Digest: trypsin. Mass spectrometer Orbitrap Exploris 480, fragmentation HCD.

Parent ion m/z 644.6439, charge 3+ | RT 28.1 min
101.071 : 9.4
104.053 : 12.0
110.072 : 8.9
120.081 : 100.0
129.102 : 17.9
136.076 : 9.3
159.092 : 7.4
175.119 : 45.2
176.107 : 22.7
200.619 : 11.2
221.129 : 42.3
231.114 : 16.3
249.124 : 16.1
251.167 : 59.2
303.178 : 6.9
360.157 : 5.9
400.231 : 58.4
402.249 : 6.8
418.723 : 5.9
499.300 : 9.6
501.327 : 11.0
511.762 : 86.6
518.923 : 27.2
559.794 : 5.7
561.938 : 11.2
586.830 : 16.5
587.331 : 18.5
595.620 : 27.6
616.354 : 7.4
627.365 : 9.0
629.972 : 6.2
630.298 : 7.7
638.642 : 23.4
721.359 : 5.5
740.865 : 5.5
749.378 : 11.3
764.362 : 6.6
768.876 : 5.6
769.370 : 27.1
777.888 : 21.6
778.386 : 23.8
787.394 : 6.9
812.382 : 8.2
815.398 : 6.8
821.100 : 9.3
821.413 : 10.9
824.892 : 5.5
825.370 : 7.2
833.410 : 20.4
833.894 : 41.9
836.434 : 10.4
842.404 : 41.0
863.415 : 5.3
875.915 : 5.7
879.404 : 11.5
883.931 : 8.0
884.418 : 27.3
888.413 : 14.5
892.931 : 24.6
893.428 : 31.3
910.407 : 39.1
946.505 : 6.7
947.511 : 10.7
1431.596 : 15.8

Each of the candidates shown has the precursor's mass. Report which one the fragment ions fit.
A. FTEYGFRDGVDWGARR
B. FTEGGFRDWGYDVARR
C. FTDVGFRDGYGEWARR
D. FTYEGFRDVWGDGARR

B, which is FTEGGFRDWGYDVARR. In terms of matched b and y ions, the counts are 7 for A, 15 for B, 6 for C and 6 for D.

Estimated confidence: 0.99
Fragment ions: [(120.081, "imm F"), (136.076, "imm Y"), (159.092, "imm W"), (175.119, "y1"), (221.129, "a2"), (231.114, "b2-H2O"), (249.124, "b2"), (251.167, "y4++"), (360.157, "b3-H2O"), (418.723, "y7++"), (501.327, "y4"), (511.762, "y8++"), (518.923, "y13+++"), (561.938, "y14+++"), (595.620, "y15+++"), (616.354, "y5"), (638.642, "parent-H2O+++"), (740.865, "y12-NH3++"), (749.378, "y12++"), (768.876, "y13-H2O++"), (769.370, "y13-NH3++"), (777.888, "y13++"), (778.386, "y13++ 13C"), (833.894, "y14-NH3++"), (836.434, "y7"), (842.404, "y14++"), (879.404, "b15++"), (883.931, "y15-H2O++"), (884.418, "y15-NH3++"), (892.931, "y15++"), (893.428, "y15++ 13C"), (910.407, "b8"), (1431.596, "b12")]